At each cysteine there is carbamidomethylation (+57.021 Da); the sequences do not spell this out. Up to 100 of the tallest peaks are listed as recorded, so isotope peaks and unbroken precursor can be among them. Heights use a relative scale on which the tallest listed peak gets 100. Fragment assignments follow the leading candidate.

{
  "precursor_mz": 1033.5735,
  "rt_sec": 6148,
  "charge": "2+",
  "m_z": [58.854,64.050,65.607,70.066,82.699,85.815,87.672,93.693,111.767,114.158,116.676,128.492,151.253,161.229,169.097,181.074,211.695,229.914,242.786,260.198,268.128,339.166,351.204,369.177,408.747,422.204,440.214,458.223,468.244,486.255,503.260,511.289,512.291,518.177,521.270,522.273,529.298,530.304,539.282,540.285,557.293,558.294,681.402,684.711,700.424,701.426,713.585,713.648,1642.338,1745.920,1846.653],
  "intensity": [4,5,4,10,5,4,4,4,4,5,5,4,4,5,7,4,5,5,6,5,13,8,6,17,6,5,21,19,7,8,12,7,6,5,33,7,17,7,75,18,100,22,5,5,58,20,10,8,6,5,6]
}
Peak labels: 260.198 -> y2 +LK, 700.424 -> y6, 169.097 -> b2 +AP, 458.223 -> b5 +STT, 557.293 -> b6 +V, 339.166 -> b4-H2O, 440.214 -> b5-H2O, 539.282 -> b6-H2O, 529.298 -> a6, 486.255 -> int PSTTV, 70.066 -> immonium P, 530.304 -> a6 iso1, 540.285 -> b6-H2O iso1, 558.294 -> b6 iso1, 701.426 -> y6 iso1
Putative peptide: APSTTVPTAEQIAVPETLLK (confidence 90%)
Elemental formula: C92H156N22O31
Calculated monoisotopic mass: 2065.1307 Da
Explained intensity: 62%
Backbone bonds with an ion: 5 of 19
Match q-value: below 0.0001
From protein: Large subunit ribosomal protein L7e (CNAG_00656, J9VM66)
Residues: 2-21
Species: Cryptococcus neoformans
Measured neutral mass: 2065.132 Da
Stretches of unproven order: A1-P2, S3-T5, P7-V14, P15-L18, L19-K20

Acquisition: The sample material stems from Cryptococcus neoformans VNI. Experimental condition: strain: clinical isolate 2807 (VNI); material: cytoplasmic protein extract of yeast cells; medium: minimal medium. Protease for the digest: trypsin. MS/MS acquired on Q Exactive HF.